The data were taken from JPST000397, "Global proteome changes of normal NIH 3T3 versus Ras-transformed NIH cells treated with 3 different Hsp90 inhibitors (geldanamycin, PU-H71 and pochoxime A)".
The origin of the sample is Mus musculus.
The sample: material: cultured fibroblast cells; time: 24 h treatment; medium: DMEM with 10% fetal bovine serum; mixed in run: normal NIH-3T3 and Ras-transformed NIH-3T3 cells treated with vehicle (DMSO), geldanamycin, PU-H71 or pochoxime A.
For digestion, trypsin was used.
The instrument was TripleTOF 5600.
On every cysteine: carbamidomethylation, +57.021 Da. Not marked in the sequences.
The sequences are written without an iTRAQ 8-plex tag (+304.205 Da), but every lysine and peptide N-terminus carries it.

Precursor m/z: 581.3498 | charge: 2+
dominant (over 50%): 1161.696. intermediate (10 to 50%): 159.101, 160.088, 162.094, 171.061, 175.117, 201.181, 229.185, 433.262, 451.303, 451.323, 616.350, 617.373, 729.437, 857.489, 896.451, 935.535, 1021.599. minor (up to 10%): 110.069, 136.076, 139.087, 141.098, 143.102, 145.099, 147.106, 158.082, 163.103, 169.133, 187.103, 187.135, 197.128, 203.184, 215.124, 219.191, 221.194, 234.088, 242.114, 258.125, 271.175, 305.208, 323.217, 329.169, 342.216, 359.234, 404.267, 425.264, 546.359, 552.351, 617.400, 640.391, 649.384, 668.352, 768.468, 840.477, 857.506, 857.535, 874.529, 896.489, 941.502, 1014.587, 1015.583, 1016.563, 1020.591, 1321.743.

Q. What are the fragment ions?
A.
  175.117 y1
  359.234 y3
  616.350 y5
  729.437 y6
  433.262 b1
  546.359 b2
  617.400 b3
  271.175 y2-NH3
  342.216 y3-NH3
  857.489 b5-NH3
  1161.696 prec
  305.208 cleaved tag

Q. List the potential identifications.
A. QIAWALR (confidence 98%)

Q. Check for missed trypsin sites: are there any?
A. None.